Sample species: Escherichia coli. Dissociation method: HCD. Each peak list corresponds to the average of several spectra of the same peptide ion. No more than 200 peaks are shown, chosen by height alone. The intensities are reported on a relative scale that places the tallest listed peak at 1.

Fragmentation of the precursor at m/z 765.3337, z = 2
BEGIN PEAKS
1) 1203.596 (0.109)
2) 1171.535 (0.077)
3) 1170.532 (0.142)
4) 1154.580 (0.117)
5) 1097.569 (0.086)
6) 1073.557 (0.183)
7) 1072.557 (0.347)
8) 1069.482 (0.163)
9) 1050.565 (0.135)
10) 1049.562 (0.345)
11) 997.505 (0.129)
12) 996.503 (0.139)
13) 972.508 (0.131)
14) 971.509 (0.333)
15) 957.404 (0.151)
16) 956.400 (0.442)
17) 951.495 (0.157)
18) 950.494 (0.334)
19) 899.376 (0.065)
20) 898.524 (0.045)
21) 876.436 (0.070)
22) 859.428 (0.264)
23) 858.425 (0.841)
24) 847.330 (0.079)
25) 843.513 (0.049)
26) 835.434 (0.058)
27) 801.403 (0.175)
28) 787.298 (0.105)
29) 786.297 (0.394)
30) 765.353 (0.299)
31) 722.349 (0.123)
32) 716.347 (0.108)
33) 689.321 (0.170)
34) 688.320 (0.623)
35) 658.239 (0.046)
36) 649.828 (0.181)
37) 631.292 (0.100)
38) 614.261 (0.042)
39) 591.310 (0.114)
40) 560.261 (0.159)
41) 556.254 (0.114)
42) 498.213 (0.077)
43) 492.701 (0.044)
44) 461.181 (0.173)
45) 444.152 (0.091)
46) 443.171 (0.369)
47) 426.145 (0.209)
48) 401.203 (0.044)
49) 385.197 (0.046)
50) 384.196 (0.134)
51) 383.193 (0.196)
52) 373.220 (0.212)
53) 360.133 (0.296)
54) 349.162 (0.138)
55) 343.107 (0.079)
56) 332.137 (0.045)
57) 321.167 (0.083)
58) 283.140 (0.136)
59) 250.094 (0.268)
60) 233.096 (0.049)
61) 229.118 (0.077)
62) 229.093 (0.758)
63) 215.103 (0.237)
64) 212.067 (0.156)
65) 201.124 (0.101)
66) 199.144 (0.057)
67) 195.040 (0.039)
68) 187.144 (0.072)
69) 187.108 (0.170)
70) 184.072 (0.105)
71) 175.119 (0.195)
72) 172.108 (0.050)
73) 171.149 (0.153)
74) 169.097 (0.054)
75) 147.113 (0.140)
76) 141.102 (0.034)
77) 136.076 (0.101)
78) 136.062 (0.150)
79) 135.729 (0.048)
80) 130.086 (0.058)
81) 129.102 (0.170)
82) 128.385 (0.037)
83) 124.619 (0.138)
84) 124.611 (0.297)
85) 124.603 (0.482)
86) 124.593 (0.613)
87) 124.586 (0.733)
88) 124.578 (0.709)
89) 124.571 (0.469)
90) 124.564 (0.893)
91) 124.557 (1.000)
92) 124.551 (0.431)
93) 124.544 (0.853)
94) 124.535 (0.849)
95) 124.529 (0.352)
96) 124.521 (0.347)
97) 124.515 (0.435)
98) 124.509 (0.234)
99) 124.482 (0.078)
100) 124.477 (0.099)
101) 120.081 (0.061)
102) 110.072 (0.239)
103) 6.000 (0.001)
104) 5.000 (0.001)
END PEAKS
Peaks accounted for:
  175.119 y1
  658.239 y5
  786.297 y7
  899.376 y8
  956.400 y9
  1069.482 y10
  1170.532 y11
  229.093 b2
  360.133 b3
  461.181 b4
  631.292 b6
  801.403 b8
  560.261 y5-H3PO4
  688.320 y7-H3PO4
  401.203 y8-H3PO4²⁺
  858.425 y9-H3PO4
  971.509 y10-H3PO4
  1072.557 y11-H3PO4
  1203.596 y12-H3PO4
  212.067 b2-NH3
  343.107 b3-NH3
  443.171 b4-H2O
  444.152 b4-NH3
  556.254 b5-H2O
  614.261 b6-NH3
  332.137 a3
  716.347 parent-H3PO4²⁺
  689.321 y7-H3PO4 M+1
  787.298 y7 M+1
  859.428 y9-H3PO4 M+1
  957.404 y9 M+1
  972.508 y10-H3PO4 M+1
  1073.557 y11-H3PO4 M+1
  1171.535 y11 M+1
Top hit: NNMTIGIGAGQMS[+79.9663]R - near certain
Calculated monoisotopic mass: 1528.6527 Da; Matched intensity: 33%; Source protein: Bifunctional purine biosynthesis protein PurH (purH, P15639); Protein positions: 437-450; Order not fixed by the main ion series: G10-S13